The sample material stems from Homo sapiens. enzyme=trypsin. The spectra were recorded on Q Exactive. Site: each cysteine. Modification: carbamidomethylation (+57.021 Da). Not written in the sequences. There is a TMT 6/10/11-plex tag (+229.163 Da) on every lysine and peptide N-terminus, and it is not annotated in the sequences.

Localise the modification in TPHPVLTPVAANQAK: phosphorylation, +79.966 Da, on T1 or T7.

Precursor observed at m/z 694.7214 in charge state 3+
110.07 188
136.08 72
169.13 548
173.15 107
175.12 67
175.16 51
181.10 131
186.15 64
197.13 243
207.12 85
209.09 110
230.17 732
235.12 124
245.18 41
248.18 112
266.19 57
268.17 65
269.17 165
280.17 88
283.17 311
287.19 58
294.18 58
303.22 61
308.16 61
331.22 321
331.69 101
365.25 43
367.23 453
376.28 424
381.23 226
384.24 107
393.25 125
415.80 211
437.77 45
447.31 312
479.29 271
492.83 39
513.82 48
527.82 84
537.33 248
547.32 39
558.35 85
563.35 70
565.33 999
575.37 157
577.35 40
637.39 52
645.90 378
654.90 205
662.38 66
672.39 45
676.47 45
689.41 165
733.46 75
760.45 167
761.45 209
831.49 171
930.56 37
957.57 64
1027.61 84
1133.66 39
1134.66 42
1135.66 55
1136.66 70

T7 bears the modification, and the peptide is TPHPVLT[Phospho]PVAANQAK. Ion evidence (b3^2+ at 283.17, b1 at 331.22 and b3 at 565.33) fits T7, not T1.

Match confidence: 99%
Explained peaks:
110.07  immonium H
169.13  internal PV-CO
197.13  internal PV
207.12  internal PH-CO
230.17  tag ion
235.12  internal PH
268.17  internal PVA
283.17  b3^2+
303.22  a1
331.22  b1
331.69  b4^2+
376.28  y1
381.23  b5^2+
437.77  b6^2+
447.31  y2
479.29  b7-H3PO4^2+
527.82  b8-H3PO4^2+
537.33  a3
547.32  b3-H2O
558.35  y3-NH3
565.33  b3
575.37  y3
577.35  b9-H3PO4^2+
662.38  b4
672.39  y4-NH3
689.41  y4
733.46  a5
760.45  y5
761.45  b5
831.49  y6
930.56  y7
957.57  b7-H3PO4
1027.61  y8